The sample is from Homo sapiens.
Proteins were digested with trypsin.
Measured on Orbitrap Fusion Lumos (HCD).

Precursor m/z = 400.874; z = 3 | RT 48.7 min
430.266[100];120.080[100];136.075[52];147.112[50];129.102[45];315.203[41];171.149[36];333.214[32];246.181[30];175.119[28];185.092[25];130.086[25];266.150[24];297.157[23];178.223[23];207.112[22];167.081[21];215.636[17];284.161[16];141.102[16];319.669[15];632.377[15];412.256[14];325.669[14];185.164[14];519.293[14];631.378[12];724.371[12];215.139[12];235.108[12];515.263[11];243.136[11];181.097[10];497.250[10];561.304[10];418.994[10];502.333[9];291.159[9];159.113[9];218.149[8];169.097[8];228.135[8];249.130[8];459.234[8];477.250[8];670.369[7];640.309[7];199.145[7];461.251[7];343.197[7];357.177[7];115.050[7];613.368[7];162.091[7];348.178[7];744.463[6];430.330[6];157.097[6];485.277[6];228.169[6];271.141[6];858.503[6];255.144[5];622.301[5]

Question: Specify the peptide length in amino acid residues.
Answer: Length: 9 residues.

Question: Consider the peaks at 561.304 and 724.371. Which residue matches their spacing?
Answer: The spacing comes out at 163.067. That corresponds to tyrosine (Y), residue mass 163.063.

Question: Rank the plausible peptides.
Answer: FSK(+114.04)YMPSVK (99%)

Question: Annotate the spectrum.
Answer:
120.080 immonium F
129.102 y1-H2O
130.086 y1-NH3
136.075 immonium Y
147.112 y1
157.097 internal-PS-CO
167.081 internal-PS-H2O
185.092 internal-PS
207.112 a2
215.636 y4^2
228.169 y2-H2O
235.108 b2
246.181 y2
266.150 internal-PSV-H2O
284.161 internal-PSV
315.203 y3-H2O
333.214 y3
412.256 y4-H2O
430.266 y4
459.234 b3-H2O
477.250 b3
561.304 y5
622.301 b4-H2O
640.309 b4
724.371 y6

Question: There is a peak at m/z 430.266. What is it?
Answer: The annotation at m/z 430.266 is y4, which stands for the last 4 residues (PSVK), charge 1+.

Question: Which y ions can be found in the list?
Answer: y1, y2, y3, y4, y5 and y6.